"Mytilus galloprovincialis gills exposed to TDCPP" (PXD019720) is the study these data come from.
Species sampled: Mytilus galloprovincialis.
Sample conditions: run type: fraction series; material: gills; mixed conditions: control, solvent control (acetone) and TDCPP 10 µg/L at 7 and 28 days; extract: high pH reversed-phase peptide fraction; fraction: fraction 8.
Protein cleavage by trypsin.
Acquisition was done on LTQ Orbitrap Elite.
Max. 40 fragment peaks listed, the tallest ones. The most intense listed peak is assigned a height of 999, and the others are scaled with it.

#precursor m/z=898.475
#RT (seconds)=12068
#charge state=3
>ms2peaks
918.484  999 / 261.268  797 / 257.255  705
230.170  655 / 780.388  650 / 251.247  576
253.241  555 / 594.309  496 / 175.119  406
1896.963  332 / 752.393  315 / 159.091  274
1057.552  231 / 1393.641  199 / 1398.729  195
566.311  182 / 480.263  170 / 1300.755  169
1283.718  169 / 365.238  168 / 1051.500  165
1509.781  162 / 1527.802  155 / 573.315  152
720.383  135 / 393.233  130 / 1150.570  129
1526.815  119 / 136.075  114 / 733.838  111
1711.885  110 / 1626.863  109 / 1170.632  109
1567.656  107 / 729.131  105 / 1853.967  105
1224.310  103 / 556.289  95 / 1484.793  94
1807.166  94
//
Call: [TMT6plex]-YSNWPSSVQDLLRPTFPGMLR - 99%
PTMs: a TMT 6/10/11-plex tag on the N-terminus
Elemental formula: C120[13C]4H190N31[15N]O33S
Share of listed intensity explained: 59%
Backbone bonds with an ion: 11 of 20
From protein: UDP-glucose:glycoprotein glucosyltransferase (MGAL_10B055210, A0A8B6CDP2)
Protein's organism: Mytilus galloprovincialis
Observed mass: 2692.403 Da
Order not shown by the fragments: P5-S7, Q9-D10, L11-R13, P14-T15, P17-L20
Assigned peaks: 175.119 -> y_1 +R, 573.315 -> y_5, 720.383 -> y_6 +F, 918.484 -> y_8 +PT, 1300.755 -> y_11 +LLR, 393.233 -> b_1 +[TMT6plex]-Y, 480.263 -> b_2 +S, 594.309 -> b_3 +N, 780.388 -> b_4 +W, 1051.500 -> b_7 +PSS, 1150.570 -> b_8 +V, 1393.641 -> b_10 +QD, 556.289 -> y_5-NH3, 1057.552 -> y_9-NH3, 1170.632 -> y_10-NH3, 1283.718 -> y_11-NH3, 1526.815 -> y_13-NH3, 365.238 -> a_1, 566.311 -> a_3, 752.393 -> a_4, 136.075 -> Imm-Y, 159.091 -> Imm-W, 230.170 -> cleaved tag